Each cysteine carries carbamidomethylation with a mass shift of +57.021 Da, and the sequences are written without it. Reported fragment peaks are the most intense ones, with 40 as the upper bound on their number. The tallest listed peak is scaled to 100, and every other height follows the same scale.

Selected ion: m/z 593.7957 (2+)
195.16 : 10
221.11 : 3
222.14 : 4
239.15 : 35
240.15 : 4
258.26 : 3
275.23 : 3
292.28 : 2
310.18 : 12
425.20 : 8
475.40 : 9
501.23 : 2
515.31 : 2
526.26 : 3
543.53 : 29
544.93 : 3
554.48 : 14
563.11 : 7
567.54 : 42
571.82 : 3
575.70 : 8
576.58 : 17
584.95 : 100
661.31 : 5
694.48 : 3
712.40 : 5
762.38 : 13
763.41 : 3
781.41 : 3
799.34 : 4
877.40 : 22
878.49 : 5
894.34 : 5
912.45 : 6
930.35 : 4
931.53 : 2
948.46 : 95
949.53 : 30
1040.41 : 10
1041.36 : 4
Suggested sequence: THADTWSIQK [confident]
Modified residues: none
Chemical formula: C52H79N15O17
Mass error: -0.8 ppm
Intensity explained: 78%
Backbone bonds with an ion: 9 of 9
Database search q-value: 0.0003
Precursor neutral mass: 1185.577 Da
Matched peaks:
221.11 → b(2)-18
222.14 → b(2)-17
239.15 → b(2)
258.26 → y(2)-17
275.23 → y(2)
292.28 → b(3)-18
310.18 → b(3)
425.20 → b(4)
475.40 → y(4)
526.26 → b(5)
543.53 → y(9)^2
584.95 → p-18^2
661.31 → y(5)
712.40 → b(6)
762.38 → y(6)
763.41 → y(6) isotope
781.41 → b(7)-18
799.34 → b(7)
877.40 → y(7)
878.49 → y(7) isotope
894.34 → b(8)-18
912.45 → b(8)
948.46 → y(8)
949.53 → y(8) isotope
1040.41 → b(9)
1041.36 → b(9) isotope

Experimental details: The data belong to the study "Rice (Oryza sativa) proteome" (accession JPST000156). The sample was prepared from Oryza sativa. The sample: material: undifferentiated cultured cells; extract: tryptic digest. Digested with trypsin. Note that the instrument was LTQ Orbitrap. Expect fragment mass errors of up to 0.5 m/z.